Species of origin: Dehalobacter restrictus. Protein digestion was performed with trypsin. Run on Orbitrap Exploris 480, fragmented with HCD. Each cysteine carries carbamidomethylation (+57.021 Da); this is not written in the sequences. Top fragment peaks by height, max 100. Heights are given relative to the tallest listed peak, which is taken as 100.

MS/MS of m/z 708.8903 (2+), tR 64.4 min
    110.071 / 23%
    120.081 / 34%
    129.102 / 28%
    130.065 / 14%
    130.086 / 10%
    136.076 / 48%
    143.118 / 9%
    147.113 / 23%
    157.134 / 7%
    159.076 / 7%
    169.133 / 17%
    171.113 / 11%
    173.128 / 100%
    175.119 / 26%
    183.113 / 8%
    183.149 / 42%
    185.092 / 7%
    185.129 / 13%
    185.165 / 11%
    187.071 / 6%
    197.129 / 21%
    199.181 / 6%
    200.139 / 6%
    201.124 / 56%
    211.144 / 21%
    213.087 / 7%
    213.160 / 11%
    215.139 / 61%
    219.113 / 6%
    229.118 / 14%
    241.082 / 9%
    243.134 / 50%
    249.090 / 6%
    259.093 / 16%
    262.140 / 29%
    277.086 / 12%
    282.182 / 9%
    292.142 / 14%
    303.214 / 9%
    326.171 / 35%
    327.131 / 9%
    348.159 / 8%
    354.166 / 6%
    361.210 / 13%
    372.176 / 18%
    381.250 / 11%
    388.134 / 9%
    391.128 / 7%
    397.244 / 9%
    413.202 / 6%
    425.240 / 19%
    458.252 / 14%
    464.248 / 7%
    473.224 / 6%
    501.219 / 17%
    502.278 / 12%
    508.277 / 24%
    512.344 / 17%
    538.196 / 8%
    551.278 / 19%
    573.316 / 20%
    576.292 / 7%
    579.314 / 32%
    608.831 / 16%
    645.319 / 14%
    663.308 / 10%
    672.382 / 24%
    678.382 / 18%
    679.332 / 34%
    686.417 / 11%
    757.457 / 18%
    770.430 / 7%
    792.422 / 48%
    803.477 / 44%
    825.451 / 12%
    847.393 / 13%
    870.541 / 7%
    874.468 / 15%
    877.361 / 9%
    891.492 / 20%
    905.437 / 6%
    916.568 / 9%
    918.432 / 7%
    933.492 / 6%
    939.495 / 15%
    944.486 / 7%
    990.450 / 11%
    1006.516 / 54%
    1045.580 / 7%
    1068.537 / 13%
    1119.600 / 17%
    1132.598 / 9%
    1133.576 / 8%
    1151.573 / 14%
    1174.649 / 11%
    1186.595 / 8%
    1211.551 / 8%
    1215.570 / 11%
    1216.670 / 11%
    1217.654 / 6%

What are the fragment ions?
175.119 -> y1; 464.248 -> y4; 551.278 -> y5; 679.332 -> y6; 792.422 -> y7; 891.492 -> y8; 1006.516 -> y9; 1119.600 -> y10; 608.831 -> y11 2+; 201.124 -> b2; 874.468 -> y8-NH3; 183.113 -> b2-H2O; 508.277 -> b5-H2O; 173.128 -> a2; 326.171 -> int PLD; 413.202 -> int SPLD; 425.240 -> int PLDV

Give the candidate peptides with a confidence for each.
LSPLDVIQSTSTR
Posterior probability: 0.99
Close rivals: none

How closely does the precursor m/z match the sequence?
theoretical_mz=708.8883; error=+2.8 ppm.

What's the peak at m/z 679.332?
The signal at m/z 679.332 is annotated y6: the last 6 residues (QSTSTR), charge 1+.

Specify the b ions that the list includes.
b2.

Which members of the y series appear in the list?
y1, y4, y5, y6, y7, y8, y9, y10 and y11.